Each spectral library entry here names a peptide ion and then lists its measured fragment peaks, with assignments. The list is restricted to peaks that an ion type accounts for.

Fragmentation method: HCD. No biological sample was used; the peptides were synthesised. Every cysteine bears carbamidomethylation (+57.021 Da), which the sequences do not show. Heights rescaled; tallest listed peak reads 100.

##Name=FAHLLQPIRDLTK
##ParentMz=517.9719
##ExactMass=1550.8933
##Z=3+
M/Z, int, Ion
110.071, 22, imm H
120.081, 30, imm F
129.102, 16, y_1-18
130.086, 14, y_1-17
147.113, 21, y_1
191.118, 18, a_2
199.181, 6, internal LL-28
209.103, 8, internal AH
219.113, 8, b_2
223.155, 9, internal HL-28
227.176, 4, internal LL
229.117, 4, internal DL
242.150, 6, internal LQ
248.160, 5, y_2
251.150, 17, internal HL
322.189, 4, internal AHL
338.160, 5, b_3-18
356.171, 30, b_3
361.244, 8, y_3
421.758, 11, y_7^2
445.270, 100, y_11^3
468.949, 20, y_12^3
476.782, 5, y_8-18^2
477.277, 10, y_8-17^2
485.791, 5, y_8^2
492.295, 4, internal HLLQ
512.301, 4, precursor-17^3
542.329, 19, y_9^2
582.340, 8, b_5
596.335, 13, b_10^2
598.872, 36, y_10^2
652.883, 6, b_11^2
658.401, 3, y_11-18^2
667.401, 26, y_11^2
702.920, 6, y_12^2
710.400, 5, b_6
825.488, 5, y_7-17
842.509, 35, y_7
970.567, 4, y_8
1083.651, 7, y_9
Certainty: 99%